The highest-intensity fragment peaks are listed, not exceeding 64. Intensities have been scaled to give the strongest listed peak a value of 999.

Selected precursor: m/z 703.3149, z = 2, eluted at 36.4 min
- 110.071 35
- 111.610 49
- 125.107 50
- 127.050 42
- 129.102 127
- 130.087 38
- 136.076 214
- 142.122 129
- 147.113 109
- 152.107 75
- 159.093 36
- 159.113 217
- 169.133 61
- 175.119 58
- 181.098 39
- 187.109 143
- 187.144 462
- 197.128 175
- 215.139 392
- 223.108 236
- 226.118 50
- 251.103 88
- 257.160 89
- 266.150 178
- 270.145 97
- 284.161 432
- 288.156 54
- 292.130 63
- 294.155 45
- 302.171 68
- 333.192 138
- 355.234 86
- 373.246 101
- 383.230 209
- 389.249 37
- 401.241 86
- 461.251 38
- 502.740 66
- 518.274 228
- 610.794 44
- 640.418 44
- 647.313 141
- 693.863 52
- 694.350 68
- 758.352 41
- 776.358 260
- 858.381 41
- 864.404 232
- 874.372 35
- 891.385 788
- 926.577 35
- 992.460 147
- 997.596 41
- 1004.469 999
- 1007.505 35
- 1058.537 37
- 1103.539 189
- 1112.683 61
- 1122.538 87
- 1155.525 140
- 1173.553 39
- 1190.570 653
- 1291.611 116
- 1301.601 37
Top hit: SYYQC[Carbamidomethyl]WETLR
Assignment confidence: 90%
Modifications: carbamidomethylation on C5 | Elemental formula: C63H88N16O19S | Monoisotopic mass: 1404.6132 Da | Precursor error: +1.4 ppm | Intensity explained: 13% | Bonds covered: 5 of 9 | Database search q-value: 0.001 | Precursor neutral mass: 1404.615 Da
Marked peaks:
136.076: immonium Y
159.093: immonium W
175.119: y(1)
223.108: a(2)
251.103: b(2)
389.249: y(3)
864.404: y(6)
992.460: y(7)
1155.525: y(8)

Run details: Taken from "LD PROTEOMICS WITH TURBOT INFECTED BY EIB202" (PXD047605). The sample under study is from Scophthalmus maximus. The sample: material: liver lipid droplets; time: 48 hours post-injection; treatment: PBS injection (control). Peptides were produced with trypsin as the protease. MS/MS on Q Exactive HF, fragmentation by HCD.